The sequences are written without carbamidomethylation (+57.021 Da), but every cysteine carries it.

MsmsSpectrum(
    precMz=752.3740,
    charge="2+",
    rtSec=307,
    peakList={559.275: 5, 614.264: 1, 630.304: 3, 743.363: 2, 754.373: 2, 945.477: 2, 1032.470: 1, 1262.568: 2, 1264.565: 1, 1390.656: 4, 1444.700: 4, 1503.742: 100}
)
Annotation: 559.275 -> y5, 1032.470 -> y9, 1262.568 -> y11, 1390.656 -> y12, 945.477 -> b8, 743.363 -> prec-H2O++, 1503.742 -> prec
Top hit: IKETCELAPGEEK
Assignment confidence: very likely
Mods: only the fixed ones; Elemental formula: C63H106N16O24S; Share of listed intensity explained: 91%; Bond coverage: 4 of 12; Measured neutral mass: 1502.733 Da

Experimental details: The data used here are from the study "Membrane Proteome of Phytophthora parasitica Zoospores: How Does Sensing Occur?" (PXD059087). organism=Phytophthora nicotianae. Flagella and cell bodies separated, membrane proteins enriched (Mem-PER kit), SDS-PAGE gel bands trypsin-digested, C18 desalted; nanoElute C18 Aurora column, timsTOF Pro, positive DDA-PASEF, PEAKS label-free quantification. The protease here was trypsin. Which instrument? timsTOF Pro.